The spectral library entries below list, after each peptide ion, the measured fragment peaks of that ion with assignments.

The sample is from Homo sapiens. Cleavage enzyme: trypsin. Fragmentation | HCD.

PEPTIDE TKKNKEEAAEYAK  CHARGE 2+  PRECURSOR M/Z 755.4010
129.093 5
129.103 100 y_1-H2O
130.087 6 y_1-NH3
136.076 5 imm. Y
137.117 29
147.113 27 y_1
212.139 3 b_2-H2O
218.151 27 y_2
230.150 32 b_2
243.145 5 int(KN)
358.245 6 b_3
365.226 3
371.240 3 int(KKN)
381.213 19 y_3
510.256 10 y_4
565.799 3
567.802 8
631.848 6
632.325 4
640.829 38 y_11 2+
646.827 5 b_11 2+
652.329 9 y_6
682.357 13
682.847 10
691.369 4
704.874 5 y_12 2+
719.439 8
746.397 16 precursor-H2O 2+
746.896 28 precursor-NH3 2+
747.408 16
781.368 3 y_7
900.445 4
910.415 15 y_8
929.507 4 b_8
1038.503 13 y_9
1135.547 5
1152.550 31 y_10
1280.634 12 y_11
1292.640 9 b_11
1363.666 4 b_12
Confidence: secure, 99%

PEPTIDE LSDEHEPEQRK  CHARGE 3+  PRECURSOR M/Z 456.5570
110.072 9 imm. H
122.082 5
125.108 11
129.102 8 y_1-H2O
155.118 10
162.618 5
173.129 54 a_2
201.123 55 b_2
201.573 6
217.082 6
221.306 7
239.089 16
239.162 12
240.166 17
249.097 12 int(EH-H2O)
267.108 27 int(EH)
276.145 7
303.179 7
325.212 8
325.532 9
358.823 9
431.273 16 y_3
469.169 11 int(SDEH)
511.179 17 int(DEHE)
526.758 7 y_8 2+
529.276 12
584.769 9
596.276 10
598.214 40
627.789 42 y_10 2+
657.370 100 y_5
711.300 16 b_6
712.290 10
786.415 10 y_6
920.240 10
943.372 10
1403.517 11
Confidence: secure, 99%